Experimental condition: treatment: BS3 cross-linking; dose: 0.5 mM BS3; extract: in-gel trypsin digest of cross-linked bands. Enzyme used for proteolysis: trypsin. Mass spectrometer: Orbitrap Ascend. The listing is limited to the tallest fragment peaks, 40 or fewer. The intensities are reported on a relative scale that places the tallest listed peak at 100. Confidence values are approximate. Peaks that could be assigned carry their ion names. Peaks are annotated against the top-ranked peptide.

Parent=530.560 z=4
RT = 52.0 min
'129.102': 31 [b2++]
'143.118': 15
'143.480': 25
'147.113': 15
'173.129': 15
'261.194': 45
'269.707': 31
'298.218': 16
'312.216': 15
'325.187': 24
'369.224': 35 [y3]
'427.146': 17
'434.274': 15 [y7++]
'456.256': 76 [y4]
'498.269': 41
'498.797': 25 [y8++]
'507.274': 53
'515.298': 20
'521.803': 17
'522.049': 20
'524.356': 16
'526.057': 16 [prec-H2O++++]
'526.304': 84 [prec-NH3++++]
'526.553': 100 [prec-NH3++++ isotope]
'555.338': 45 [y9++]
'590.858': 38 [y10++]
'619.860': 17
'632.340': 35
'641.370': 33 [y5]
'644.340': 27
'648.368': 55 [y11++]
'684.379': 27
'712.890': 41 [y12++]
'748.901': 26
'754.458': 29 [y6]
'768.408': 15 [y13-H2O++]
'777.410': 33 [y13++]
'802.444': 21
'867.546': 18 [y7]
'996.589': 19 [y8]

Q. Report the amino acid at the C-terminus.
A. R = arginine.

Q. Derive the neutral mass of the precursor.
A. Neutral mass = 4 × (m/z − 1.00728) = 2118.211 Da.

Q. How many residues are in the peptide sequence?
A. 18 residues long.

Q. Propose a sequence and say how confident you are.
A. KKPLVEEDALEILK[Carbamidomethyl]SPPR
Reliability: 0.90

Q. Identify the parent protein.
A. Condensin complex subunit capg-1 (capg-1, G5EFJ4), residues 1101 to 1118.

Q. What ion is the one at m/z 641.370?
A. m/z 641.370 is y5: the last 5 residues (KSPPR), charge 1+.